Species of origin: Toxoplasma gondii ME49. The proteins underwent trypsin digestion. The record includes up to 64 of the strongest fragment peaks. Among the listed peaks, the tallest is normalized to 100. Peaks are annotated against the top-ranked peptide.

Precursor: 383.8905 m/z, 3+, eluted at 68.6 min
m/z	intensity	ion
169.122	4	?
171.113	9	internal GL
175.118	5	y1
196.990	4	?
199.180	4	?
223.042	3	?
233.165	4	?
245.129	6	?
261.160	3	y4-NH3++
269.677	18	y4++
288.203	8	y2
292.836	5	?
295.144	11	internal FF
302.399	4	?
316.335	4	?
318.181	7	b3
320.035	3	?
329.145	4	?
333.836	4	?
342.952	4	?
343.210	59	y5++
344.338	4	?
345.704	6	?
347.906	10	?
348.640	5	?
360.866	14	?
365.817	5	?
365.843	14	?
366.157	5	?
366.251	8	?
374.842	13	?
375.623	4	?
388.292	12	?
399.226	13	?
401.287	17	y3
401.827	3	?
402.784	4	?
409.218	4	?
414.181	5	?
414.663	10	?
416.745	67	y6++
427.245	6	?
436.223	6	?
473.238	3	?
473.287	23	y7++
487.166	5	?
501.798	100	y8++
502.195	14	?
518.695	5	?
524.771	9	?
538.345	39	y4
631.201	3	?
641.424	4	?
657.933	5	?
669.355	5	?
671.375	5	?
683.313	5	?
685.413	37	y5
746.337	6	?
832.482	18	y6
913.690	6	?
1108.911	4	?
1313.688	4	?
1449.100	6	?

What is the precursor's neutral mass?
The neutral mass is 1148.650 Da, from (m/z − 1.00728) × 3.

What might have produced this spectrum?
FGLFFHLIR [0.99]

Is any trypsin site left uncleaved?
Missed cleavages: none.

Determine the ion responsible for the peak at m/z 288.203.
You are looking at y2 at m/z 288.203, which corresponds to the last 2 residues (IR), charge 1+.

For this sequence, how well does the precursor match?
Calculation gives m/z 383.8904, hence an error of +0.2 ppm.

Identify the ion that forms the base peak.
Ion: y8++. m/z: 501.798. Corresponds to the last 8 residues (GLFFHLIR), charge 2+.